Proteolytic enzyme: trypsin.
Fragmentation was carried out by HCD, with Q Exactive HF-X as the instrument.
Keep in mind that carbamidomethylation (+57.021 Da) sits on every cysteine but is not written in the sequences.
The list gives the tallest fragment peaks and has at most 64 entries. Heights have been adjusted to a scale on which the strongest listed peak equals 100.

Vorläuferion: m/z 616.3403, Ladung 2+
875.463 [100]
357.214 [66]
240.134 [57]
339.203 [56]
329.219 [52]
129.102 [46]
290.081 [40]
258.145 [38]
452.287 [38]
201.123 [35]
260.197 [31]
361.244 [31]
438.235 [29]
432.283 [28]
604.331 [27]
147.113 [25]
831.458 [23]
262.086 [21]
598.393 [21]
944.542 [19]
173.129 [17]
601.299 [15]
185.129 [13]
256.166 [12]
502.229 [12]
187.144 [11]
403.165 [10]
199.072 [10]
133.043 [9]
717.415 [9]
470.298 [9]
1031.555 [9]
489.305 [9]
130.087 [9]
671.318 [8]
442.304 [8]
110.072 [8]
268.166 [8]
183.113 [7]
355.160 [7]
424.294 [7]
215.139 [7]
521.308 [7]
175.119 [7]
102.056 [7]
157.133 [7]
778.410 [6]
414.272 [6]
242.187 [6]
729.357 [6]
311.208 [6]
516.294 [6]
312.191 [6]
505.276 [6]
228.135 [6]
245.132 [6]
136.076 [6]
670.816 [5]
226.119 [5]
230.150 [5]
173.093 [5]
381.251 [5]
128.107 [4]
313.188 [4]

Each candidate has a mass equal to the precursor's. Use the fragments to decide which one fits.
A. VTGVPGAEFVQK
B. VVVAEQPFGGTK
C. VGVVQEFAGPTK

It's A: VTGVPGAEFVQK. The b and y ion matches total 9 for A, 1 for B and 2 for C.

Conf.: 99%
Ions assigned: 102.056 [E immonium], 129.102 [y1-H2O], 130.087 [y1-NH3], 147.113 [y1], 173.129 [a2], 183.113 [b2-H2O], 201.123 [b2], 226.119 [int(PGA)], 228.135 [int(VQ)], 230.150 [a3], 240.134 [b3-H2O], 258.145 [b3], 329.219 [a4], 339.203 [b4-H2O], 355.160 [int(PGAE)], 357.214 [b4], 438.235 [y8^2], 502.229 [int(PGAEF)], 521.308 [y4], 601.299 [int(PGAEFV)], 778.410 [y7], 875.463 [y8], 1031.555 [y10]